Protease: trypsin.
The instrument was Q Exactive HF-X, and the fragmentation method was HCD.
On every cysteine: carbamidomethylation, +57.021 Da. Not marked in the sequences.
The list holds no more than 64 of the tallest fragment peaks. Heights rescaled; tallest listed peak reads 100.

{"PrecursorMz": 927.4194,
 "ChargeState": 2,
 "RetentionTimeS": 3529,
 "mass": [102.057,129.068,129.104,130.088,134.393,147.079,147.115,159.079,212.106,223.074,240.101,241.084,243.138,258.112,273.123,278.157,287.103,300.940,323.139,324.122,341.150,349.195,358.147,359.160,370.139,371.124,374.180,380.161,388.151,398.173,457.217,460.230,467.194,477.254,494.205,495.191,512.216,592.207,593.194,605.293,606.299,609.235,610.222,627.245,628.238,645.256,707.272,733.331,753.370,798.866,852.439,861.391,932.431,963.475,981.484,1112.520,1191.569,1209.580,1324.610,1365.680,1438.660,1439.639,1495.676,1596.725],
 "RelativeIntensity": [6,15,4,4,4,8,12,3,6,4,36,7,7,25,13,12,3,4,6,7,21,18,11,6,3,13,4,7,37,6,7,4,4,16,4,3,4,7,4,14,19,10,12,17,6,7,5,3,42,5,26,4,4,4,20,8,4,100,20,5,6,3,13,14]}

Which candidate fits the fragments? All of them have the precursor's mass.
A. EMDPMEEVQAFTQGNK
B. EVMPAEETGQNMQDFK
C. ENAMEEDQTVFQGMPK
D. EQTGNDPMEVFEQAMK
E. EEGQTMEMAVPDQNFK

EQTGNDPMEVFEQAMK, labeled D. Counting the matched b and y ions gives 1 for A, 2 for B, 1 for C, 19 for D and 1 for E.

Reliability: very high
Assignments: a1 = 102.057; y1-H2O = 129.104; y1-NH3 = 130.088; y1 = 147.115; internal-TG = 159.079; b2-H2O = 240.101; b2-NH3 = 241.084; b2 = 258.112; internal-TGN = 273.123; y2 = 278.157; internal-GND = 287.103; b3-H2O = 341.150; y3 = 349.195; internal-PME = 358.147; b3 = 359.160; internal-TGND = 388.151; b4-H2O = 398.173; internal-PMEV = 457.217; y4-NH3 = 460.230; y4 = 477.254; b5-H2O = 512.216; y10 2+ = 605.293; y5 = 606.299; b6-H2O = 627.245; b6 = 645.256; internal-PMEVFE = 733.331; y6 = 753.370; y14 2+ = 798.866; y7 = 852.439; y8-H2O = 963.475; y8 = 981.484; y9 = 1112.520; y10-H2O = 1191.569; y10 = 1209.580; y11 = 1324.610; y12 = 1438.660; y13 = 1495.676; y14 = 1596.725